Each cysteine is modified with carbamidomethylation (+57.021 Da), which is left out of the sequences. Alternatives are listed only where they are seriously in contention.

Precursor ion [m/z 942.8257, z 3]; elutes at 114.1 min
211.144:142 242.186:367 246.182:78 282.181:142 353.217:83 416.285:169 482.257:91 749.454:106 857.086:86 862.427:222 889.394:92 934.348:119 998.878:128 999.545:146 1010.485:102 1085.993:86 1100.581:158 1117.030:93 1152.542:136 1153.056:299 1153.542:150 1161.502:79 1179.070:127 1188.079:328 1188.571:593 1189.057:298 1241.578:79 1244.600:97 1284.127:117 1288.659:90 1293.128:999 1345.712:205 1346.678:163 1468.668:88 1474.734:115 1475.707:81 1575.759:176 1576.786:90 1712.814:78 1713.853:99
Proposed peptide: LKPIAAEVYEHTEGSTTSYYAVAVVK
Estimated probability: 99%
PTMs: none
Molecular formula: C129H200N30O41
Calculated monoisotopic mass: 2825.4487 Da
Precursor error: +2.3 ppm
Matched intensity: 70%
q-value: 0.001
Measured neutral mass: 2825.455 Da
Stretches of unproven order: L1-K2, E7-E10, S15-T16, S18-Y19, Y20-V22, A23-V24, V25-K26
Peak identities:
| m/z | ion |
|---|---|
| 1293.128 | y24++ |
| 1188.571 | y22++ iso1 |
| 242.186 | b2+ |
| 1188.079 | y22++ |
| 862.427 | y24+++ |
| 1345.712 | y13+ |
| 1575.759 | y15+ |
| 416.285 | y4+ |
| 1100.581 | y10+ |
| 999.545 | y9+ |
| 211.144 | PI internal |
| 282.181 | PIA internal |
| 1152.542 | y21++ |
| 1179.070 | y22-H2O++ |
| 1284.127 | y24-H2O++ |
| 1474.734 | y14+ |
| 749.454 | y7+ |
| 1244.600 | y23++ |
| 1117.030 | y20++ |
| 482.257 | PIAAE internal |
| 1288.659 | y12+ |
| 353.217 | b7-H2O++ |
| 1712.814 | y16+ |
| 246.182 | y2+ |

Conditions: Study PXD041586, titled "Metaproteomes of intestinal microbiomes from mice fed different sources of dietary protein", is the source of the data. Experimental condition: strain: C57BL/6J; material: feces; treatment: 20% casein protein diet. Cleaved with trypsin. How were the spectra acquired? On Q Exactive HF, using HCD.